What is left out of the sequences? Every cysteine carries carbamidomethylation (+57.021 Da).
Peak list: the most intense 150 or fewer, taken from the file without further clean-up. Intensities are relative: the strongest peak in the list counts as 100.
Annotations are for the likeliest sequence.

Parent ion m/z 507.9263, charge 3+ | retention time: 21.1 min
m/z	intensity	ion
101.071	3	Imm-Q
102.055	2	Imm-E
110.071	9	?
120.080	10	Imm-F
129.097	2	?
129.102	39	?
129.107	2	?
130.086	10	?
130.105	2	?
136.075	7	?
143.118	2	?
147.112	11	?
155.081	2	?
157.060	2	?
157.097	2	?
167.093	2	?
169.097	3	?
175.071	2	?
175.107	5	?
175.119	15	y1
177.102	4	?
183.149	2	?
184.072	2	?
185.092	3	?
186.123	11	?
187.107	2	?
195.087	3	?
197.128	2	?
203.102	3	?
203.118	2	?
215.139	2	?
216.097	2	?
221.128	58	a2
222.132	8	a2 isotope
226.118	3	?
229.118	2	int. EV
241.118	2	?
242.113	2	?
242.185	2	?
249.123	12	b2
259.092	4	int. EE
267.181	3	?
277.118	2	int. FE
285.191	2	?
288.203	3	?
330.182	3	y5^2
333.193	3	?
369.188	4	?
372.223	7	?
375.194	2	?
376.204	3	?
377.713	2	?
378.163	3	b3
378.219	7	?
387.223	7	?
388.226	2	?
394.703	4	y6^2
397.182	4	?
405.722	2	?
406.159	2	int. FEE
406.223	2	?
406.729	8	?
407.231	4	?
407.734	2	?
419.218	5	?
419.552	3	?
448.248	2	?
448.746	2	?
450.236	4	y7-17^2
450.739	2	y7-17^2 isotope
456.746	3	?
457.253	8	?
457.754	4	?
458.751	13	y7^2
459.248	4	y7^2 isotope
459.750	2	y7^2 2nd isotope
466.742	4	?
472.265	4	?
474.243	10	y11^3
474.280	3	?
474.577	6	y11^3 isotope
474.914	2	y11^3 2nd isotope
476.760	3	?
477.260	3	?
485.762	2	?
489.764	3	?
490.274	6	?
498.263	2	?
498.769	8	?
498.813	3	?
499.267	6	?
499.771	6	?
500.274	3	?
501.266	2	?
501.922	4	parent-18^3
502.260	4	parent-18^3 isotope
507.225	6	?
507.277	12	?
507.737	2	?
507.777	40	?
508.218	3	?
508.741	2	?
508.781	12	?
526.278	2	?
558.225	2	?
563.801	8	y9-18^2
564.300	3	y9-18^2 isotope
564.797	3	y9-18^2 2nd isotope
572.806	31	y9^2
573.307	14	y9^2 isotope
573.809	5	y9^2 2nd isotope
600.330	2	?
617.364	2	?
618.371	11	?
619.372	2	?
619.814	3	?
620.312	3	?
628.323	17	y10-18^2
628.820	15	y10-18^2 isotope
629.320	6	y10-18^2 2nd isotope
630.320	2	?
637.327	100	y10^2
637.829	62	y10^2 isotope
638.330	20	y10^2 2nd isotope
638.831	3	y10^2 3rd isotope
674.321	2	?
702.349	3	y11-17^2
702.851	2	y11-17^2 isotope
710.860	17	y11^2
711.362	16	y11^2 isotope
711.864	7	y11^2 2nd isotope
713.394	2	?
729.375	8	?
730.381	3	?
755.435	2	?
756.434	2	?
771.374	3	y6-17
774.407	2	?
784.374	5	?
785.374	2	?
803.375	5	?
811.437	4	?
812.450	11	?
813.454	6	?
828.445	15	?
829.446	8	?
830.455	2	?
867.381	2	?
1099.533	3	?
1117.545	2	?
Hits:
* TFEEVKEEQARR [firm, 99%]
PTMs: none; Calculated monoisotopic mass: 1520.7583 Da; Intensity explained: 51%; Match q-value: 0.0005; Neutral mass: 1520.757 Da

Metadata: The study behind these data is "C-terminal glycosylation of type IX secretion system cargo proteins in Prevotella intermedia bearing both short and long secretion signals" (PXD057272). Sample: Prevotella intermedia ATCC 25611 = DSM 20706. Experimental condition: strain: ATCC 25611; medium: brain-heart infusion and tryptic soy broth with hemin, vitamin K and cysteine; time: 24 h growth. Proteins were proteolysed with trypsin. Instrument for these spectra: Orbitrap Fusion Lumos.